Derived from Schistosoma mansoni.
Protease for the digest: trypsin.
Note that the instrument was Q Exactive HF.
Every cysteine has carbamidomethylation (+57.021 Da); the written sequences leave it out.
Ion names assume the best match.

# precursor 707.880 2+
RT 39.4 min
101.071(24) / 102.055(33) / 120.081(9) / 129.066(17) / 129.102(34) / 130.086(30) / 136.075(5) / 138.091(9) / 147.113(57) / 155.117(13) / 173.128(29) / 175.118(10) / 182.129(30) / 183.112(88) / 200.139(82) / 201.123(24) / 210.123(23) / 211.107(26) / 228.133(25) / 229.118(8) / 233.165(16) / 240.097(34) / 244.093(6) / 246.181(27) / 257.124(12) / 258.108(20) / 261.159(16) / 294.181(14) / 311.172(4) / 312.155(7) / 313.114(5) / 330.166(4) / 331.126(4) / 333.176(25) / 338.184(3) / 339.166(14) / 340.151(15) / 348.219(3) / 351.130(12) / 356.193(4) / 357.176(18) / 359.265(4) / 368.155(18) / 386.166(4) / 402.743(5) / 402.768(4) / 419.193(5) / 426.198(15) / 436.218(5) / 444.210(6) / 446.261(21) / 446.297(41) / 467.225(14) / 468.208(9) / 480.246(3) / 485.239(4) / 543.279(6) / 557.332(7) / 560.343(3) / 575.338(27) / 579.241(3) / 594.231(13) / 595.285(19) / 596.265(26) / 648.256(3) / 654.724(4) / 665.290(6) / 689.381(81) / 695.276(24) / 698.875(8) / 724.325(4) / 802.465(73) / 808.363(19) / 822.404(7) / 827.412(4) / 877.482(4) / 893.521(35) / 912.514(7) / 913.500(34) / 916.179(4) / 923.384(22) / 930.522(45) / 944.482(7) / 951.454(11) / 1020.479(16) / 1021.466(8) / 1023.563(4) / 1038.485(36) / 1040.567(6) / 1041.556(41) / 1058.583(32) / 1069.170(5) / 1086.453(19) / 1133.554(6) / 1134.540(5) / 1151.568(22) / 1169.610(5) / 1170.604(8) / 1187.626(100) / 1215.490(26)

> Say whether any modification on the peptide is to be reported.
No.

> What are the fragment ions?
a1 (101.071) | immonium E (102.055) | y1-H2O (129.102) | y1-NH3 (130.086) | y1 (147.113) | a2 (200.139) | b2-H2O (210.123) | b2-NH3 (211.107) | b2 (228.133) | VE internal (229.118) | EQ-H2O internal (240.097) | NE internal (244.093) | y2 (246.181) | QQ internal (257.124) | EQ internal (258.108) | NES-H2O internal (313.114) | NES internal (331.126) | b3-H2O (339.166) | b3-NH3 (340.151) | QLN internal (356.193) | b3 (357.176) | y3 (359.265) | EQQ-H2O internal (368.155) | EQQ internal (386.166) | LNES internal (444.210) | y4 (446.297) | b4-H2O (467.225) | b4-NH3 (468.208) | b4 (485.239) | y5-H2O (557.332) | y5 (575.338) | b5-H2O (595.285) | b5-NH3 (596.265) | y6 (689.381) | precursor-H2O++ (698.875) | y7 (802.465) | b7-H2O (822.404) | y8-H2O (912.514) | y8-NH3 (913.500) | y8 (930.522) | b8-H2O (951.454) | b9-H2O (1038.485) | y9-H2O (1040.567) | y9-NH3 (1041.556) | y9 (1058.583) | b10-H2O (1151.568) | y10-H2O (1169.610) | y10-NH3 (1170.604) | y10 (1187.626)

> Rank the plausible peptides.
QVEQQLNESLVK, 0.99
Apparently also in the isolation window: TVEYDLTGSCDR [z=2] - y1 (175.118) | b2 (201.123) | b3 (330.166) | y5 (594.231) | y6 (695.276) | y7 (808.363) | y8 (923.384) | y9 (1086.453) | y10 (1215.490)